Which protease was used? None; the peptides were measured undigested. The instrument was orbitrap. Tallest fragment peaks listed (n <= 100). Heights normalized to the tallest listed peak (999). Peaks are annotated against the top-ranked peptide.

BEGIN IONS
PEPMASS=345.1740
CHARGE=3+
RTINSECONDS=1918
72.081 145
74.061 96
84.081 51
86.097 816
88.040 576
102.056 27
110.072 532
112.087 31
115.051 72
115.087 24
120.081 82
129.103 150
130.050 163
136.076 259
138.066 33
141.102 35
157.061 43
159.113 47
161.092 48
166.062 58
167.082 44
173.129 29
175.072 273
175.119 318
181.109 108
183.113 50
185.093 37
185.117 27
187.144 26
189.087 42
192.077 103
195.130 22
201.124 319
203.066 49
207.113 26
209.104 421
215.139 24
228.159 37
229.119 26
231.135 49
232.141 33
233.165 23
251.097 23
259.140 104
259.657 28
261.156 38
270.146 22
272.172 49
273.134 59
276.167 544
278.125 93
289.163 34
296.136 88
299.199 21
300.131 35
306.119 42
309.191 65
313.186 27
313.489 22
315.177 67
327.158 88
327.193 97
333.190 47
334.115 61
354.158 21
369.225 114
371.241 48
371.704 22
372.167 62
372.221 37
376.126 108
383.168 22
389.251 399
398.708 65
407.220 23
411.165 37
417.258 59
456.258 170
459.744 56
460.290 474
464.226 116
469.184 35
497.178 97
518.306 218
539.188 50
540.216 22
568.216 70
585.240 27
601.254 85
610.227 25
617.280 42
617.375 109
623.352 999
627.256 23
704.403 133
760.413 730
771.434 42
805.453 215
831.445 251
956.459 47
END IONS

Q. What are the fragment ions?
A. imm(T) (74.061), imm(L/I) (86.097), a1 (88.040), imm(H) (110.072), imm(R-NH3) (112.087), imm(Y) (136.076), a2 (175.072), y1 (175.119), AH-CO internal (181.109), LT-CO internal (187.144), y3²⁺ (195.130), b2 (203.066), AH internal (209.104), LT internal (215.139), y2-NH3 (259.140), y2 (276.167), SAH-H2O internal (278.125), SAH internal (296.136), y3-H2O (371.241), y6-H2O²⁺ (371.704), AHY internal (372.167), y3-NH3 (372.221), a4 (383.168), y3 (389.251), y7-H2O²⁺ (407.220), b4 (411.165), y8²⁺ (459.744), y4 (460.290), y5 (623.352), b6-H2O (627.256), y6 (760.413), y7 (831.445)

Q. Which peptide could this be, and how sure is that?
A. DSAHYALTR (very high, 99%)

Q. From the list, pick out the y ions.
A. y1, y2, y3, y4, y5, y6, y7 and y8.